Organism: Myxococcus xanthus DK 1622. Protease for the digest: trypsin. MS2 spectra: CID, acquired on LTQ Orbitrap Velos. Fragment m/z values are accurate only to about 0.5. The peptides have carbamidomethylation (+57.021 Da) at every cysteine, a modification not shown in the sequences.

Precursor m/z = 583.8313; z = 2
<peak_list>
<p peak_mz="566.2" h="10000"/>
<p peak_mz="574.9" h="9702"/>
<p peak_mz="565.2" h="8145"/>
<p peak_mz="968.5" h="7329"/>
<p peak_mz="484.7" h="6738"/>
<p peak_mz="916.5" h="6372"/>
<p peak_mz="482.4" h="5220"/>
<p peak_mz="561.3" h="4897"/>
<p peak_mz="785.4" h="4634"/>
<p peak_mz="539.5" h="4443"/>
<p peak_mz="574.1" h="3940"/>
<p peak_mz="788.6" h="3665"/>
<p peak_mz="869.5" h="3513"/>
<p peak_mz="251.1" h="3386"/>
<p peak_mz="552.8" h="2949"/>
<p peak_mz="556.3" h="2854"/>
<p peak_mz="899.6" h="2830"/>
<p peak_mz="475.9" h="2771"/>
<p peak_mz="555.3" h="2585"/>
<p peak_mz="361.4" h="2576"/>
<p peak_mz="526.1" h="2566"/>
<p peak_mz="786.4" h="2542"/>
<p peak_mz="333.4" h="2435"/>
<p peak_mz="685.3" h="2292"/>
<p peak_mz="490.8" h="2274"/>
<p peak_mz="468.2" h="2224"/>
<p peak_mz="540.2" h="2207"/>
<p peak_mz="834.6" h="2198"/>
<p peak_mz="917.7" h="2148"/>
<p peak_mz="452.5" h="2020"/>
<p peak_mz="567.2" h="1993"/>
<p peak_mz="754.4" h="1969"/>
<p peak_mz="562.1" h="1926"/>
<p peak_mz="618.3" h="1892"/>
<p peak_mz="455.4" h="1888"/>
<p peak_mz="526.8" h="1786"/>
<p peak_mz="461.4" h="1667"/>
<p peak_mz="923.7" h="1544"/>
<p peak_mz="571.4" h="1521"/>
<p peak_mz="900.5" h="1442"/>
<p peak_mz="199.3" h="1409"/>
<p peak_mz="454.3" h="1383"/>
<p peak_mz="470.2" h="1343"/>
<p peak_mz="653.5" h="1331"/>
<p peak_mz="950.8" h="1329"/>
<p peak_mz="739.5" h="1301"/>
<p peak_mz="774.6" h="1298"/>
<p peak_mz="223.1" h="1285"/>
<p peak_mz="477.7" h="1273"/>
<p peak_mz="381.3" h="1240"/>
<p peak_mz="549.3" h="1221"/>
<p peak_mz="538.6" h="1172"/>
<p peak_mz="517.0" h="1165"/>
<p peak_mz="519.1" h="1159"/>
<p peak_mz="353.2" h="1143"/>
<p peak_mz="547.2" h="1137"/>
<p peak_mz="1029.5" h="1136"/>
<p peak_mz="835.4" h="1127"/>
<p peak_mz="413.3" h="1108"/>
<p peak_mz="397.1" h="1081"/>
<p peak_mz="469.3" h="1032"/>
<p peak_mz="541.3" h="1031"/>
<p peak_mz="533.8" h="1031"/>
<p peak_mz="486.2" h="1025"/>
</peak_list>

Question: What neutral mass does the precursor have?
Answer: 1165.648 Da = 2 × (m/z − 1.00728).

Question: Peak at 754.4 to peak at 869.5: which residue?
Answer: The residue matching the gap of 115.1 is aspartate (D), residue mass 115.0.

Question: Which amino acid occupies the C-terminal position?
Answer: Arginine [R].

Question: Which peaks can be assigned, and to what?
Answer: 199.3 -> b2 | 413.3 -> b4 | 482.4 -> y4 | 484.7 -> y9^2 | 539.5 -> y5 | 574.9 -> precursor-18^2 | 653.5 -> y6 | 685.3 -> b7 | 754.4 -> y7 | 869.5 -> y8 | 968.5 -> y9

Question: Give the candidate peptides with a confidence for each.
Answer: {"VVVDTNGPPLR": "confident"}

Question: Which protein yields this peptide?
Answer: 6-phosphofructokinase (pfkB, Q1D9T1), residues 164 to 174.

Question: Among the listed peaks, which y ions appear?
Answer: y4, y5, y6, y7, y8 and y9.

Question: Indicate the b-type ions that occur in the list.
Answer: b2, b4 and b7.

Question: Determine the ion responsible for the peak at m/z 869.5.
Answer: The ion y8 accounts for m/z 869.5: the last 8 residues (DTNGPPLR), charge 1+.